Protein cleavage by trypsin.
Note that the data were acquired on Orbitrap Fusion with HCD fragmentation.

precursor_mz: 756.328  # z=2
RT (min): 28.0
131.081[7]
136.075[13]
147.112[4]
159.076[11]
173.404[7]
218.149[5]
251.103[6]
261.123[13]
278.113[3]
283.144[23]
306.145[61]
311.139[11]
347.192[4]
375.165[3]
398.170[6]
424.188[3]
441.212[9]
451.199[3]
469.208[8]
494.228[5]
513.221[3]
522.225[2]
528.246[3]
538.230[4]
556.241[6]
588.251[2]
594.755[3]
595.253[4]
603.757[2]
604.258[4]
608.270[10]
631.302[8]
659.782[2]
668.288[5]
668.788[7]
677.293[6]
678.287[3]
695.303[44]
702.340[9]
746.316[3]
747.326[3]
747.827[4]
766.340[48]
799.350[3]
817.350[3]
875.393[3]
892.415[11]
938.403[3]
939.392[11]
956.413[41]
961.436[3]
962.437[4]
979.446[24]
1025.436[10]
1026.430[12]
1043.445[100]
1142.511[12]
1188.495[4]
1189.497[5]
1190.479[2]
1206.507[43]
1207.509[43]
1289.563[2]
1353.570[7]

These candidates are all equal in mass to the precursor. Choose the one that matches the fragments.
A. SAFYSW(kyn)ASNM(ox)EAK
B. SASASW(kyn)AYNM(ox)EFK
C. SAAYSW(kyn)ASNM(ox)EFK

A; SAFYSW(kyn)ASNM(ox)EAK. Match counts for b and y ions: 20 for A, 5 for B and 4 for C.

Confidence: probable, 90%
Peak annotations: [(147.112, "y_1+"), (218.149, "y_2+"), (347.192, "y_3+"), (494.228, "y_4+"), (608.270, "y_5+"), (695.303, "y_6+"), (766.340, "y_7+"), (956.413, "y_8+"), (1043.445, "y_9+"), (522.225, "y_9++"), (1206.507, "y_10+"), (603.757, "y_10++"), (1353.570, "y_11+"), (677.293, "y_11++"), (159.076, "b_2+"), (306.145, "b_3+"), (469.208, "b_4+"), (556.241, "b_5+"), (746.316, "b_6+"), (817.350, "b_7+"), (631.302, "y_6-CH4SO+"), (702.340, "y_7-CH4SO+"), (892.415, "y_8-CH4SO+"), (938.403, "y_8-H2O+"), (939.392, "y_8-NH3+"), (979.446, "y_9-CH4SO+"), (1025.436, "y_9-H2O+"), (513.221, "y_9-H2O++"), (1142.511, "y_10-CH4SO+"), (1188.495, "y_10-H2O+"), (594.755, "y_10-H2O++"), (668.288, "y_11-H2O++"), (451.199, "b_4-H2O+"), (538.230, "b_5-H2O+"), (131.081, "a_2+"), (441.212, "a_4+"), (528.246, "a_5+"), (747.326, "parent-H2O++"), (251.103, "int YS"), (278.113, "int SW(kyn)"), (283.144, "int FY-CO"), (311.139, "int FY"), (398.170, "int FYS"), (136.075, "imm. Y"), (595.253, "y_10-H2O++ iso1"), (668.788, "y_11-H2O++ iso1"), (747.827, "parent-H2O++ iso1"), (1026.430, "y_9-H2O+ iso1"), (1189.497, "y_10-H2O+ iso1"), (1207.509, "y_10+ iso1")]